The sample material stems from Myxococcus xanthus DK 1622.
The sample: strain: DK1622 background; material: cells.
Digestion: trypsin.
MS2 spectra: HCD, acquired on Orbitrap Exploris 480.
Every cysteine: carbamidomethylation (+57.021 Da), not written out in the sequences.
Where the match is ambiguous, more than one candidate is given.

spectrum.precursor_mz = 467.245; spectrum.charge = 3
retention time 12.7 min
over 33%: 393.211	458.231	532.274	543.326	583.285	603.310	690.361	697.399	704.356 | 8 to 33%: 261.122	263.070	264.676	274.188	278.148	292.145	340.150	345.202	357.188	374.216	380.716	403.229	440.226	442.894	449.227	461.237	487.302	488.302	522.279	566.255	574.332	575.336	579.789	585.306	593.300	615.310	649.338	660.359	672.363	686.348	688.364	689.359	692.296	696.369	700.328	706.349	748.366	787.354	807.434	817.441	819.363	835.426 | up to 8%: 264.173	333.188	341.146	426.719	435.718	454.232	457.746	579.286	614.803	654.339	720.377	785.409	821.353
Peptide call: NKNPEITAEEVR, probability 0.99
Modifications: none
Elemental formula: C58H98N18O22
Protein's organism: Myxococcus xanthus
Stretches of unproven order: N1-K2, P4-E5, V11-R12
Fragment matches:
y2 274.188
b5++ 292.145
int. NPE 341.146
b3 357.188
y3 403.229
int. NPEI 454.232
p-H2O+++ 461.237
y9++ 522.279
y4 532.274
b5-NH3 566.255
y10++ 579.286
b5 583.285
y5-H2O 585.306
y5 603.310
y6-H2O 686.348
b6 696.369
y6 704.356
y7 817.441